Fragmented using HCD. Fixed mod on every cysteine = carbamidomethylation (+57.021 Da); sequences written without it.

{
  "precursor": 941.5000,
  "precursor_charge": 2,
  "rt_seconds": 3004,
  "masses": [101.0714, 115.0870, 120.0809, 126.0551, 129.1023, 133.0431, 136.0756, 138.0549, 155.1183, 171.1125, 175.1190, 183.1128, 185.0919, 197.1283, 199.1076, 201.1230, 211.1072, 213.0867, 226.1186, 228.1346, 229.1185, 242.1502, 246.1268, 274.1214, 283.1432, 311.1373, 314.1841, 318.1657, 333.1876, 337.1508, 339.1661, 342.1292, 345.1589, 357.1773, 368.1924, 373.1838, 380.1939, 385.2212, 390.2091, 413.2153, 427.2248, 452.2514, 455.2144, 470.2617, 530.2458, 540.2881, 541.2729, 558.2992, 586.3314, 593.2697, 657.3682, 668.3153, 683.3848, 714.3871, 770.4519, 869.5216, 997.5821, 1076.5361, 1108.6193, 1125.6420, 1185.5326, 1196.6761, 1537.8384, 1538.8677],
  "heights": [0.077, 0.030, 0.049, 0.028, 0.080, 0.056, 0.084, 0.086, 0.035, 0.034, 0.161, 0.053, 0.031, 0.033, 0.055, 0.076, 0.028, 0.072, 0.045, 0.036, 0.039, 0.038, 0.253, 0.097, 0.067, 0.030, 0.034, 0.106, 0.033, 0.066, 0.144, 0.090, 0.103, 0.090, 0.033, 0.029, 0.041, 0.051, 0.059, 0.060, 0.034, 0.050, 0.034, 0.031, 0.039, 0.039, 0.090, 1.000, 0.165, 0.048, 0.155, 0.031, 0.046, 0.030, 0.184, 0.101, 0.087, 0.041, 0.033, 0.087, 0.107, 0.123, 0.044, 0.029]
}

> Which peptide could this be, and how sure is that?
CLAGGGGLAQQVLVPAGSAR
Certainty: secure
Other contenders: none in contention

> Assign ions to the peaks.
mz,ion
101.0714,immonium Q
133.0431,a1
171.1125,internal GL
175.1190,y1
197.1283,internal VP
226.1186,internal PAG
228.1346,internal QV
242.1502,internal LAG
246.1268,a2
274.1214,b2
333.1876,y3
345.1589,b3
373.1838,y4-NH3
390.2091,y4
540.2881,y6-H2O
541.2729,y6-NH3
558.2992,y6
657.3682,y7
668.3153,b8-H2O
770.4519,y8
869.5216,y9
997.5821,y10
1108.6193,y11-NH3
1125.6420,y11
1196.6761,y12
1537.8384,y17

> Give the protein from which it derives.
Complement C4-A (C4A, P0C0L4), residues 876 to 895; it is shared, with other genes numbering 1.

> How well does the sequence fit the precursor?
Theoretical m/z 941.5018; mass error -1.9 ppm.

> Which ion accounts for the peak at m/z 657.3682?
The annotation at m/z 657.3682 is y7, which stands for the last 7 residues (VPAGSAR), charge 1+.